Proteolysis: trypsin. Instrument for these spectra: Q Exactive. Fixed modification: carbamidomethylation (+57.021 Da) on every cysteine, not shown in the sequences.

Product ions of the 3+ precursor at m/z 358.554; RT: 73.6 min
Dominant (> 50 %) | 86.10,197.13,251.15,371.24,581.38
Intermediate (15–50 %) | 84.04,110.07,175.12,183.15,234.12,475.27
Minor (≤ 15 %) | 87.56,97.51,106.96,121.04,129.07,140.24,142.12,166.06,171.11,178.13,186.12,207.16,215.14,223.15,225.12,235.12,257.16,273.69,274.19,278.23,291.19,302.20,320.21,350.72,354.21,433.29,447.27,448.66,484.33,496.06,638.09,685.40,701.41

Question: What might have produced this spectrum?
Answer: ELLHPLPVR
Assignment confidence: 0.99

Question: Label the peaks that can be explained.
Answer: 175.12 = y(1), 274.19 = y(2), 371.24 = y(3), 186.12 = y(3)^2+, 484.33 = y(4), 581.38 = y(5), 291.19 = y(5)^2+, 257.16 = y(2)-NH3, 354.21 = y(3)-NH3, 701.41 = y(6)-NH3, 225.12 = b(2)-H2O, 475.27 = b(4)-H2O, 685.40 = b(6)-H2O, 215.14 = a(2), 197.13 = PV internal, 223.15 = LH-CO internal, 235.12 = HP internal, 251.15 = LH internal, 84.04 = imm. E-H2O, 86.10 = imm. L/I, 110.07 = imm. H

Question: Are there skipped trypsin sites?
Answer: No.

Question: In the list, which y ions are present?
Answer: y1, y2, y3, y4 and y5.